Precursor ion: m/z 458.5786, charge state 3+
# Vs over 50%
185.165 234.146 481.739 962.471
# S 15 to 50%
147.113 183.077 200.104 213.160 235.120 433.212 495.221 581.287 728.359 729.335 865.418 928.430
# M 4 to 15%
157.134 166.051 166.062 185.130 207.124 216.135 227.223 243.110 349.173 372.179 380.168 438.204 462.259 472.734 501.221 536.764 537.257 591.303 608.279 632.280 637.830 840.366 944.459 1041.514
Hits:
1) VLAQPHHELDSK - confident, 99%
PTMs: none
Molecular formula: C60H96N18O19
Error: +2.9 ppm
Bonds covered: 10 of 11
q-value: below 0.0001
Residues the ladder does not order: A3-Q4
Marked peaks:
- 147.11: y1
- 234.15: y2
- 349.17: y3
- 462.26: y4
- 591.30: y5
- 728.36: y6
- 865.42: y7
- 433.21: y7(2+)
- 962.47: y8
- 481.74: y8(2+)
- 581.29: y10(2+)
- 637.83: y11(2+)
- 213.16: b2
- 216.14: y2-H2O
- 944.46: y8-H2O
- 472.73: y8-H2O(2+)
- 536.76: y9-H2O(2+)
- 537.26: y9-NH3(2+)
- 185.17: a2
- 157.13: internal LA-CO
- 185.13: internal LA
- 200.10: internal AQ
- 207.12: internal PH-CO
- 235.12: internal PH
- 372.18: internal PHH
- 495.22: internal HELD
- 501.22: internal PHHE
- 729.34: internal PHHELD

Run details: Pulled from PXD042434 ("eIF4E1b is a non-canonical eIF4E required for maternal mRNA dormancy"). This sample is of Danio rerio origin. The study asks how the germline-specific cap-binding protein eIF4E1b stores and represses maternal mRNAs in zebrafish. Interaction partners were identified by anti-GFP immunoprecipitation with mass spectrometry from oocytes and embryos expressing GFP-tagged eIF4E1b or eIF4E1c, with wild-type lysates as bead controls. TMT proteomics of embryo stages and proteomics of mutant gonads were also performed. The sample was digested using trypsin. Fragmentation technique: HCD.